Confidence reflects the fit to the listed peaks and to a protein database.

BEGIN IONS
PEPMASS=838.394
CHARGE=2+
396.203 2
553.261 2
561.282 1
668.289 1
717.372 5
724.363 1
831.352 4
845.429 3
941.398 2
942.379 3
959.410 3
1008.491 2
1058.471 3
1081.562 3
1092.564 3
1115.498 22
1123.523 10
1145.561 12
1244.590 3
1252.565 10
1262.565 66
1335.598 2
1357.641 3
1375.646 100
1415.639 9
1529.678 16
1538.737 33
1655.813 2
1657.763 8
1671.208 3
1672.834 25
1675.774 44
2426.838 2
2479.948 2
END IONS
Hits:
#1 HYLFGVQYDEYNK, probability 0.99
PTMs: none; Calculated mass: 1674.7678 Da; Bonds covered: 11 of 12; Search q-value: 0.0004; Protein: Transmembrane protein (CD630_35220, Q181C2); Taxon: Clostridioides difficile
Fragment matches: b3-H2O (396.203); y4 (553.261); b4 (561.282); y5 (668.289); b6 (717.372); y6 (831.352); b7 (845.429); y7-H2O (941.398); y7-NH3 (942.379); y7 (959.410); b8 (1008.491); y8 (1058.471); y9 (1115.498); b9 (1123.523); b10 (1252.565); y10 (1262.565); y11-H2O (1357.641); y11 (1375.646); b11 (1415.639); b12 (1529.678); precursor (1675.774)

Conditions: Sample source (organism): Clostridioides difficile 630. Bead-beating lysis, reduction/alkylation, Lys-C/trypsin digestion, C18 desalting, ZIC-HILIC fractionation into 10 fractions; nanoLC C18 (120 min gradient) on Apex Ultra 7 T FT-ICR, data-dependent MS/MS; 15N metabolic labelling of vegetative cells. Conditions of this sample: strain: 630; method: 15N metabolic labelling; ZIC-HILIC fractionation; nanoLC FT-ICR MS/MS. The digest was prepared with trypsin.